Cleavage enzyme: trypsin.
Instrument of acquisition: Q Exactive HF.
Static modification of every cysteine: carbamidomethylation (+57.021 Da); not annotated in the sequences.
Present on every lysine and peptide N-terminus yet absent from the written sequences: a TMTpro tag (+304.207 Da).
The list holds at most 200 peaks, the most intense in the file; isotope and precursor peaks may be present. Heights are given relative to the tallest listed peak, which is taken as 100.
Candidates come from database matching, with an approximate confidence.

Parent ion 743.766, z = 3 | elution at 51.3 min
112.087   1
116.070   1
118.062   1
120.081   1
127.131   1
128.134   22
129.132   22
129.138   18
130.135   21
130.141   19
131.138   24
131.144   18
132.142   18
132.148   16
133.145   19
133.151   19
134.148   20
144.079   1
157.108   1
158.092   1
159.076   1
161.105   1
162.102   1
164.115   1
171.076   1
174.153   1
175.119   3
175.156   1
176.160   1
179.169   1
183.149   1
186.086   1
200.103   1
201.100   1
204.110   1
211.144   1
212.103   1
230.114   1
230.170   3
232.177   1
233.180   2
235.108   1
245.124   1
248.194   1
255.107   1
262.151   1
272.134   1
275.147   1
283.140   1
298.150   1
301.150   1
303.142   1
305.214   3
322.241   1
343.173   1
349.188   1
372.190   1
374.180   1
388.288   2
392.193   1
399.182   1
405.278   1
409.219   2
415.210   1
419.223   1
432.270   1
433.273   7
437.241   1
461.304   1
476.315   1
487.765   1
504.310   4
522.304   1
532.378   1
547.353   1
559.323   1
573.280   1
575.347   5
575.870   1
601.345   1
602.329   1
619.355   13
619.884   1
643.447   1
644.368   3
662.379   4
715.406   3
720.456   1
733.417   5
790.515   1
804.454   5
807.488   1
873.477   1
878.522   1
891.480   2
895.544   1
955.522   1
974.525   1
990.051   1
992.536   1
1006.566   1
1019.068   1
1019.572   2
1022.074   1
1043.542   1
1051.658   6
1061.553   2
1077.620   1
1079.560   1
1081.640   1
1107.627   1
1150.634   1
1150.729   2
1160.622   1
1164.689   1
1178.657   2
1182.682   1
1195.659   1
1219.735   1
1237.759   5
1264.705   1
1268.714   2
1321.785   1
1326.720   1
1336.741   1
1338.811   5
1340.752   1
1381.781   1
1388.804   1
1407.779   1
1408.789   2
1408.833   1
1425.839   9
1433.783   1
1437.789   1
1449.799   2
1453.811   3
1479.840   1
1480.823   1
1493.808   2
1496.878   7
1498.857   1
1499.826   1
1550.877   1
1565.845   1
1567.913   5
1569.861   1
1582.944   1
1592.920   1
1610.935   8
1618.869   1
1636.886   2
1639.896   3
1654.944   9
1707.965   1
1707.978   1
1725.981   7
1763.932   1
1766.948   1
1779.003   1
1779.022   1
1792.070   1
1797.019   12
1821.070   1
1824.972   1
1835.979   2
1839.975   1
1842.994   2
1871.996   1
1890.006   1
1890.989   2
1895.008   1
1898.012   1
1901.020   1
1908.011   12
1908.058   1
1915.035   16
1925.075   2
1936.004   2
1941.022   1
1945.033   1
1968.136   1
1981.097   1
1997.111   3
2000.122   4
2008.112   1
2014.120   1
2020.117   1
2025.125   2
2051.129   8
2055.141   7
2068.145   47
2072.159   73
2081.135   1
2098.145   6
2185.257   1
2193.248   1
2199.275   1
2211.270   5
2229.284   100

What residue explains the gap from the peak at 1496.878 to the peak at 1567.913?
The separation is 71.035, consistent with alanine (A) at residue mass 71.037.

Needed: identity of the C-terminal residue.
Arginine, symbol R.

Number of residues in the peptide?
It contains 16 residues.

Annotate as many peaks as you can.
imm(R-NH3)	112.087
imm(F)	120.081
tag reporter	127.131
tag reporter	128.134
tag reporter	129.132
tag reporter	129.138
tag reporter	130.135
tag reporter	130.141
tag reporter	131.138
tag reporter	131.144
tag reporter	132.142
tag reporter	132.148
tag reporter	133.145
tag reporter	133.151
tag reporter	134.148
y(1)-H2O	157.108
y(1)-NH3	158.092
y(1)	175.119
internal AAS-H2O	212.103
internal AAS	230.114
y(2)-NH3	245.124
y(2)	262.151
internal AASA	301.150
intact tag	305.214
y(3)-NH3	392.193
a(1)	405.278
y(3)	409.219
b(1)	433.273
a(2)	476.315
b(2)	504.310
y(4)	522.304
a(3)	547.353
b(3)	575.347
y(7)²⁺	575.870
y(5)-H2O	601.345
y(5)-NH3	602.329
y(5)	619.355
internal KPI	643.447
b(4)-H2O	644.368
b(4)	662.379
b(5)-H2O	715.406
internal TSVK	720.456
b(5)	733.417
internal KPIF	790.515
b(6)	804.454
b(7)-H2O	873.477
b(7)	891.480
b(8)-H2O	974.525
b(8)	992.536
b(15)-NH3²⁺	1019.572
y(6)	1051.658
b(9)-H2O	1061.553
b(9)	1079.560
y(7)	1150.729
b(10)-H2O	1160.622
y(8)	1237.759
y(9)-NH3	1321.785
y(9)	1338.811
y(10)	1425.839
y(11)-NH3	1479.840
y(11)	1496.878
y(12)-NH3	1550.877
y(12)	1567.913
a(11)	1582.944
b(11)-H2O	1592.920
b(11)	1610.935
y(13)	1654.944
y(14)-H2O	1707.965
b(12)	1707.978
y(14)	1725.981
y(15)-H2O	1779.003
y(15)	1797.019
b(13)	1821.070
b(14)	1968.136
prec	2229.284

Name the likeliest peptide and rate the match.
QAASAASTSVKPIFSR [confident]